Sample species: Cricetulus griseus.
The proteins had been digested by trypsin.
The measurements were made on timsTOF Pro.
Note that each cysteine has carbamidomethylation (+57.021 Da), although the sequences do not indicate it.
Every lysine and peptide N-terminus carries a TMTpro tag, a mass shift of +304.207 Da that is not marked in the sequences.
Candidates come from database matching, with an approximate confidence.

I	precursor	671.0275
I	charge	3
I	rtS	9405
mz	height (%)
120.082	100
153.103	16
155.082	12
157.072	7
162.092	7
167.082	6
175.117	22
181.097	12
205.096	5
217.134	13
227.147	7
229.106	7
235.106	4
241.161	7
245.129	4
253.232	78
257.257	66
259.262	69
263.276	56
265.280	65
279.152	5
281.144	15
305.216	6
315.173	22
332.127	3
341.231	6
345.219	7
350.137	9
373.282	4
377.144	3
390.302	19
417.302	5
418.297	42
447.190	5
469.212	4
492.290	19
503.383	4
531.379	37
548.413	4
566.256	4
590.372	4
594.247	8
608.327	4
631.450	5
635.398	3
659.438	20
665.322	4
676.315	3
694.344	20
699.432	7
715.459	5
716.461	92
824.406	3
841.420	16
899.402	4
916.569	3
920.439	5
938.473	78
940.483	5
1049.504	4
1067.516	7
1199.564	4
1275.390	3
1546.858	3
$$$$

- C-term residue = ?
  That is arginine (R).

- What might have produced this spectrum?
  1. ILQGPMEPFSDFVAR: 0.95

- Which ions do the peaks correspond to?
  175.117 (y1); 345.219 (y3); 492.290 (y4); 694.344 (y6); 841.420 (y7); 938.473 (y8); 1067.516 (y9); 418.297 (b1); 531.379 (b2); 659.438 (b3); 716.461 (b4); 824.406 (y7-NH3); 1049.504 (y9-H2O); 699.432 (b4-NH3); 390.302 (a1); 503.383 (a2); 631.450 (a3); 155.082 (internal GP); 217.134 (internal PF-CO); 235.106 (internal FS); 245.129 (internal PF); 120.082 (immonium F)

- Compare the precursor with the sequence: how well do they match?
  Using the theoretical m/z of 671.0263, one obtains an error of +1.9 ppm.

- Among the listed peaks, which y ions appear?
  y1, y3, y4, y6, y7, y8 and y9.